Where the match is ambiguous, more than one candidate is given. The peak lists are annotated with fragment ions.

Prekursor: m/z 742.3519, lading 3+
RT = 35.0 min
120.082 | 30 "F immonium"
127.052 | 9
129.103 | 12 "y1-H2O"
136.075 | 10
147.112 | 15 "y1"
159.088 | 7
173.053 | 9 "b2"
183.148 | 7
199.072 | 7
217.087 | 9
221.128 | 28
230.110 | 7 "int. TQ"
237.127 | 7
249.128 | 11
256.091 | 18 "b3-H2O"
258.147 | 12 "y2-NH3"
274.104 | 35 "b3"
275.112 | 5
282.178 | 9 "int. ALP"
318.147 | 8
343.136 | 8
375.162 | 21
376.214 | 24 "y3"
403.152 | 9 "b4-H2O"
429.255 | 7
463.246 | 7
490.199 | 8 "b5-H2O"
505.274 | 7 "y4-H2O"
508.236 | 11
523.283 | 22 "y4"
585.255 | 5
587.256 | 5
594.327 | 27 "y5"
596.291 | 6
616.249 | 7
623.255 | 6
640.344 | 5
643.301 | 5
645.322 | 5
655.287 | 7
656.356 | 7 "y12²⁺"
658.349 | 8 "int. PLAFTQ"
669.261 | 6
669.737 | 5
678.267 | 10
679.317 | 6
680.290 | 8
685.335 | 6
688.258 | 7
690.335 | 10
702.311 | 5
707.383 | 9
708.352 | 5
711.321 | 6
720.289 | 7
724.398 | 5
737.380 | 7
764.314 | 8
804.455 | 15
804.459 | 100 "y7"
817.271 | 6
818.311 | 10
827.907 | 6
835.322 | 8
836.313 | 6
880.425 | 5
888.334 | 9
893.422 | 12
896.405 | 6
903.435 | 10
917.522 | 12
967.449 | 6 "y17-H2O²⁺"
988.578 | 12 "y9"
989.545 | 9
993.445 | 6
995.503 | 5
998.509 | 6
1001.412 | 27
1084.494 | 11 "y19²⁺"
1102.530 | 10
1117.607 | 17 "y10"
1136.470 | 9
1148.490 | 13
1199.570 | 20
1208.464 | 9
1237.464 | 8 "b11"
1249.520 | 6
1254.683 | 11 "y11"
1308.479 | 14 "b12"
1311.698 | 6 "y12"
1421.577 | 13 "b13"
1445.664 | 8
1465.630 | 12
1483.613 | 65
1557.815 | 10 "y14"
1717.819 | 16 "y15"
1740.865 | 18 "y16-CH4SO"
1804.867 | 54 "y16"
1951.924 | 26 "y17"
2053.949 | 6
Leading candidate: GDTFSC(+57.02)M(+15.99)VGHEALPLAFTQK
Reliability: 0.99
Calculated mass: 2224.0293 Da | Error: +2.1 ppm | Intensity explained: 47% | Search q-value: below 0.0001 | Neutral mass: 2224.034 Da | Order not fixed by the main ion series: M7-V8, P14-L15, T18-Q19

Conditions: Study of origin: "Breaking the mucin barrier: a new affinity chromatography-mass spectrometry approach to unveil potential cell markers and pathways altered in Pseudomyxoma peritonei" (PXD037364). The study's record names Homo sapiens and Trypanosoma cruzi cruzi. Proteins were digested with trypsin. These spectra were measured on TripleTOF 6600.